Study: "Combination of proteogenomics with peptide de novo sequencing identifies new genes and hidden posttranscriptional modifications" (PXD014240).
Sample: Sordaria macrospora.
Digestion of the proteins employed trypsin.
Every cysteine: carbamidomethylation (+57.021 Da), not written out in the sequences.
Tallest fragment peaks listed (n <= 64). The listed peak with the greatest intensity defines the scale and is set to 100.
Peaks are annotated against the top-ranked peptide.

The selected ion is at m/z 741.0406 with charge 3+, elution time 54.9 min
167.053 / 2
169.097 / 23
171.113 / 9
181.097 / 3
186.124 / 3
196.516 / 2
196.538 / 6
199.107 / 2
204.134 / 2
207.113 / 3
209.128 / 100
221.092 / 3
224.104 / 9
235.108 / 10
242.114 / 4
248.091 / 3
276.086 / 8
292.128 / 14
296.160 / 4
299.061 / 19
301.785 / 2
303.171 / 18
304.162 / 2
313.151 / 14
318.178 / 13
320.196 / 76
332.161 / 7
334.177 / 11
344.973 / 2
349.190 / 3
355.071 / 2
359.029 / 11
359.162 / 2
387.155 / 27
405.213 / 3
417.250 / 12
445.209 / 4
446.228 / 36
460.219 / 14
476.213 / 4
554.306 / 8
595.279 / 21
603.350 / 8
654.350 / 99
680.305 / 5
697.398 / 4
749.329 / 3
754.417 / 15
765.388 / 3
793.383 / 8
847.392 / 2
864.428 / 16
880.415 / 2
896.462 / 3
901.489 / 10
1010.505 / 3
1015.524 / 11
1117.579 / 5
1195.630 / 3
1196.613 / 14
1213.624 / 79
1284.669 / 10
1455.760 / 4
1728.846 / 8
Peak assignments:
- y2-H2O, 186.12
- y2, 204.13
- y4^2, 209.13
- b3-H2O, 224.10
- b3, 242.11
- b4, 313.15
- y3, 318.18
- PAY internal, 332.16
- YGL internal, 334.18
- YGLA internal, 405.21
- y4, 417.25
- PAYQ internal, 460.22
- b5, 476.21
- y5, 554.31
- PAYQYG internal, 680.31
- b7-H2O, 749.33
- y7, 754.42
- y8, 901.49
- y9, 1015.52
- y11-H2O, 1195.63
- y11-NH3, 1196.61
- y11, 1213.62
- y12, 1284.67
- y16-NH3, 1728.85
Sequence: GSPAYQYGLAPTNFVTHVNGK
ID confidence: very high
Modified residues: none
Formula: C101H149N27O30
Precursor mass error: +1.6 ppm
Share of listed intensity explained: 43%
Organism: Sordaria macrospora
Observed mass: 2220.100 Da